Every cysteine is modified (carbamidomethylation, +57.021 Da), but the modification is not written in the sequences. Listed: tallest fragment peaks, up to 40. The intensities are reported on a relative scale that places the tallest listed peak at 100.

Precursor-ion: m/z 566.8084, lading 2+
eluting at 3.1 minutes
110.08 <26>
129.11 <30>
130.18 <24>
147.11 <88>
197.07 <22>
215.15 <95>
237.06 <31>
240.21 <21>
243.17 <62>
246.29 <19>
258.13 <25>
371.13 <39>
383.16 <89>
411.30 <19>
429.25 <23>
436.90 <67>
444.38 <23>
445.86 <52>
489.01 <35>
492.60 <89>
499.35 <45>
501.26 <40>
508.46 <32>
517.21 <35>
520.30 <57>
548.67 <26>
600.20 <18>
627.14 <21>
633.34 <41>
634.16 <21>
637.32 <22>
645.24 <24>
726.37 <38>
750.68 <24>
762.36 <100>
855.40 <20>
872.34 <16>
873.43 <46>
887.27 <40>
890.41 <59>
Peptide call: LEQELHHVK (confidence 99%)
Mods: none; Elemental formula: C50H81N15O15; Calculated mass: 1131.6037 Da; Error: -1.2 ppm; Explained intensity: 53%; Observed mass: 1131.602 Da; Order taken from the database: L1-E2
Peaks accounted for:
Imm-H: 110.08
y1-H2O: 129.11
y1: 147.11
a2: 215.15
b2: 243.17
y2: 246.29
b3: 371.13
y3: 383.16
b7^2: 444.38
y7^2: 445.86
y4: 520.30
y5: 633.34
y5 iso1: 634.16
y6: 762.36
y7-H2O: 872.34
b7: 887.27
y7: 890.41

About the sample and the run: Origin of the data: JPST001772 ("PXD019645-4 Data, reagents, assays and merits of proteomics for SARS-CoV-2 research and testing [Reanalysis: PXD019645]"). Digestion protease: trypsin. MS instrument: Orbitrap Fusion Lumos. Fragment masses are of low resolution, good to about 0.5 m/z.